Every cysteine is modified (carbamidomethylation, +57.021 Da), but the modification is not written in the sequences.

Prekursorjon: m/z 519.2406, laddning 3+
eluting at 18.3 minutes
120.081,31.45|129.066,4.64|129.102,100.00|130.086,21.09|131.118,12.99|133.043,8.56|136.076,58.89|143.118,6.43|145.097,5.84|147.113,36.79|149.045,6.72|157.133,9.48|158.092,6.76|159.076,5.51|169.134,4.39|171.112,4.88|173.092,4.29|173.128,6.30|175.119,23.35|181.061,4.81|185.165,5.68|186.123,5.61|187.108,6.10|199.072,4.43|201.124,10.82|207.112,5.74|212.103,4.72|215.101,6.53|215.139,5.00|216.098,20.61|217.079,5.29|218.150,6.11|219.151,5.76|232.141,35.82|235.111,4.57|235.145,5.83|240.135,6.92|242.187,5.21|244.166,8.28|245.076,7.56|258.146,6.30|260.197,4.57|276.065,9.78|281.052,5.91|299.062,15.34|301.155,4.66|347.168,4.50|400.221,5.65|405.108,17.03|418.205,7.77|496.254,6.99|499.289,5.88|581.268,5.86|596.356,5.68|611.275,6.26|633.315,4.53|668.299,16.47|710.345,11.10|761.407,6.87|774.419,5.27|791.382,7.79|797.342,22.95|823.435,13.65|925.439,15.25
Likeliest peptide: ICDELKESYAN[Deamidated]GR
Posterior probability: 0.99
Close rivals: none close
Modified residues: deamidation on N11; Molecular formula: C64H102N18O25S; Calculated monoisotopic mass: 1554.6984 Da; Share of listed intensity explained: 30%; Bonds covered: 8 of 12; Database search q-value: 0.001
Annotation: 136.076 -> immonium Y | 232.141 -> y2 | 175.119 -> y1 | 797.342 -> y7 | 405.108 -> int(CDE) | 668.299 -> y6 | 925.439 -> y8 | 133.043 -> immonium C(cam) | 418.205 -> y4 | 158.092 -> y1-NH3 | 581.268 -> y5 | 347.168 -> y3

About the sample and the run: The proteins were cleaved with trypsin. The spectra come from Q Exactive HF, and fragmentation was by HCD.